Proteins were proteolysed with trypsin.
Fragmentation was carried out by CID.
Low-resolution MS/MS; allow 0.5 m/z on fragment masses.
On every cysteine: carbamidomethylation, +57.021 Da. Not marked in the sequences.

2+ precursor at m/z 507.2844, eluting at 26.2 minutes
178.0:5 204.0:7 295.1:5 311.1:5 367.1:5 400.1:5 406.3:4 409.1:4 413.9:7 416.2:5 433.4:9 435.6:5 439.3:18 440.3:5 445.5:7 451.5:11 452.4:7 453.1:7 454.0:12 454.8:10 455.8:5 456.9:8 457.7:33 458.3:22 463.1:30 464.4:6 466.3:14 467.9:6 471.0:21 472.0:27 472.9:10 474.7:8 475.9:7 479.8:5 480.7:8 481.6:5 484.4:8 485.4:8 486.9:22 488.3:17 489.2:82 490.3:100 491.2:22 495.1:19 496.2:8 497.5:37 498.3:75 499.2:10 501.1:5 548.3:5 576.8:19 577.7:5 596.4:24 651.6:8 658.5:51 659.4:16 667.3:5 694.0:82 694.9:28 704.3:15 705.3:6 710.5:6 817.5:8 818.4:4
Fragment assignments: 548.3: y5 | 704.3: y7 | 817.5: y8 | 457.7: y9^2 | 367.1: b4 | 466.3: b5 | 498.3: prec-H2O^2 | 705.3: y7+i | 818.4: y8+i
Assignment: VPIGVGENTK
P(correct): 0.90
Chemical formula: C44H76N12O15; Calculated monoisotopic mass: 1012.5553 Da; Bond coverage: 5 of 9; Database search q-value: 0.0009; Order not shown by the fragments: G6-K10